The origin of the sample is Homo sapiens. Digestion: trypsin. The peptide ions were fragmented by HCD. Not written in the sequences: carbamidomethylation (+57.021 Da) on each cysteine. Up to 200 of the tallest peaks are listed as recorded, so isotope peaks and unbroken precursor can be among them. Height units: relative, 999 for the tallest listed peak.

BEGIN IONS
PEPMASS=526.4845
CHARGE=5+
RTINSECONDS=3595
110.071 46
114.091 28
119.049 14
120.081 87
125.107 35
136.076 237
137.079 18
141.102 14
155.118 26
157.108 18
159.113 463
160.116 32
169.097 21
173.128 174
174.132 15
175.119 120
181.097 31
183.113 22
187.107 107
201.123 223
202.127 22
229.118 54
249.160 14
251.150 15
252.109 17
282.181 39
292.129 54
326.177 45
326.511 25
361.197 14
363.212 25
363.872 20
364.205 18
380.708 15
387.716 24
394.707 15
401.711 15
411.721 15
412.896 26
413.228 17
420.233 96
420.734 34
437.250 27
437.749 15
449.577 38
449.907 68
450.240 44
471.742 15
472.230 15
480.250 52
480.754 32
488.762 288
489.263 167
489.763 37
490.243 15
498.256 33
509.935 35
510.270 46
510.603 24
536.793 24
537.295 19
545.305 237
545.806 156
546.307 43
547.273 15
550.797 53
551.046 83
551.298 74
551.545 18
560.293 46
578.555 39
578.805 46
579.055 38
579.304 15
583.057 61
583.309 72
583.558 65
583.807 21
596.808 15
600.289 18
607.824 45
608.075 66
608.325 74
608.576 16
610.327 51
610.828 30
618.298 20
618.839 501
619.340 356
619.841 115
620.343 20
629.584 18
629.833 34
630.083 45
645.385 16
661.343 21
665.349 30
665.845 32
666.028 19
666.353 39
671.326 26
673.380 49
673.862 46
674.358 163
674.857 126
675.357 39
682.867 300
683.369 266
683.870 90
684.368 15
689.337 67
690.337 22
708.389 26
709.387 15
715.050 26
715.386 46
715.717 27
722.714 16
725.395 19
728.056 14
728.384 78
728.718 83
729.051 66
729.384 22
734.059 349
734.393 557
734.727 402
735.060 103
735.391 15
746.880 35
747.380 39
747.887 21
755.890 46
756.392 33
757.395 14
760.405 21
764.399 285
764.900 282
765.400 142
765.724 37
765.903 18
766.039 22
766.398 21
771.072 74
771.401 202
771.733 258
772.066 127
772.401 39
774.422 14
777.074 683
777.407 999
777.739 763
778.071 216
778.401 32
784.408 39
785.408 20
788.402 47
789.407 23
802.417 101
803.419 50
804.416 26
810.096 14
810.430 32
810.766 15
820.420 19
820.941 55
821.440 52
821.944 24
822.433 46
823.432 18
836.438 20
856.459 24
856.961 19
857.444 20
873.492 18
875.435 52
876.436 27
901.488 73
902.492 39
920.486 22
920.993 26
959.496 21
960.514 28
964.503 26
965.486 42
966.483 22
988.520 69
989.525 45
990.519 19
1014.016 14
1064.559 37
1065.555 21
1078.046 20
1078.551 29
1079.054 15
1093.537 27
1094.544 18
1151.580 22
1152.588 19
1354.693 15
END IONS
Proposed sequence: LSVEGFRQALYQFLHNGSHLRR
Match confidence: firm
PTMs: none
Elemental formula: C118H182N38O31
Theoretical neutral mass: 2627.3833 Da
Mass error: +1.1 ppm
Intensity explained: 73%
Cleavages seen: 16 of 21
Protein match: Inositol hexakisphosphate kinase 3 (IP6K3, Q96PC2)
Fragment matches: 110.071 = Imm-H, 120.081 = Imm-F, 136.076 = Imm-Y, 137.079 = Imm-Y isotope, 157.108 = y1-H2O, 159.113 = internal SV-CO, 160.116 = internal SV-CO isotope, 169.097 = internal SV-H2O, 173.128 = a2, 174.132 = a2 isotope, 175.119 = y1, 183.113 = b2-H2O, 187.107 = internal SV, 201.123 = b2, 202.127 = b2 isotope, 229.118 = internal VE, 251.150 = internal LH, 252.109 = internal HN, 282.181 = b3-H2O, 292.129 = internal YQ, 326.177 = y8^3+, 326.511 = y8^3+ isotope, 361.197 = internal GFR, 363.212 = y6^2+, 363.872 = y9^3+, 364.205 = y9^3+ isotope, 411.721 = y7-NH3^2+, 412.896 = y10^3+, 413.228 = y10^3+ isotope, 420.233 = y7^2+, 420.734 = y7^2+ isotope, 480.250 = y8-NH3^2+, 480.754 = y8-NH3^2+ isotope, 488.762 = y8^2+, 489.263 = y8^2+ isotope, 489.763 = y8^2+ 2nd isotope, 490.243 = internal EGFR, 509.935 = y12^3+, 510.270 = y12^3+ isotope, 510.603 = y12^3+ 2nd isotope, 536.793 = y9-NH3^2+, 537.295 = y9-NH3^2+ isotope, 545.305 = y9^2+, 545.806 = y9^2+ isotope, 546.307 = y9^2+ 2nd isotope, 610.327 = y10-NH3^2+, 610.828 = y10-NH3^2+ isotope, 618.839 = y10^2+, 619.340 = y10^2+ isotope, 619.841 = y10^2+ 2nd isotope, 620.343 = y10^2+ 3rd isotope, 666.028 = y16^3+, 673.862 = y11-H2O^2+, 674.358 = y11-NH3^2+, 674.857 = y11-NH3^2+ isotope, 675.357 = y11-NH3^2+ 2nd isotope, 682.867 = y11^2+, 683.369 = y11^2+ isotope, 683.870 = y11^2+ 2nd isotope, 684.368 = y11^2+ 3rd isotope, 708.389 = y6-NH3, 709.387 = y6-NH3 isotope, 715.050 = y17^3+, 715.386 = y17^3+ isotope, 715.717 = y17^3+ 2nd isotope, 734.059 = y18^3+, 734.393 = y18^3+ isotope, 734.727 = y18^3+ 2nd isotope, 735.060 = y18^3+ 3rd isotope, 755.890 = y12-NH3^2+, 756.392 = y12-NH3^2+ isotope, 764.399 = y12^2+, 764.900 = y12^2+ isotope, 765.400 = y12^2+ 2nd isotope, 765.903 = y12^2+ 3rd isotope, 777.074 = y19^3+, 777.407 = y19^3+ isotope, 777.739 = y19^3+ 2nd isotope, 778.071 = y19^3+ 3rd isotope, 810.096 = y20^3+, 810.430 = y20^3+ isotope, 810.766 = y20^3+ 2nd isotope, 820.941 = y13^2+, 821.440 = y13^2+ isotope, 821.944 = y13^2+ 2nd isotope, 822.433 = y7-NH3, 823.432 = y7-NH3 isotope, 856.459 = y14^2+, 856.961 = y14^2+ isotope, 920.486 = y15^2+, 920.993 = y15^2+ isotope, 959.496 = y8-NH3, 988.520 = b9, 989.525 = b9 isotope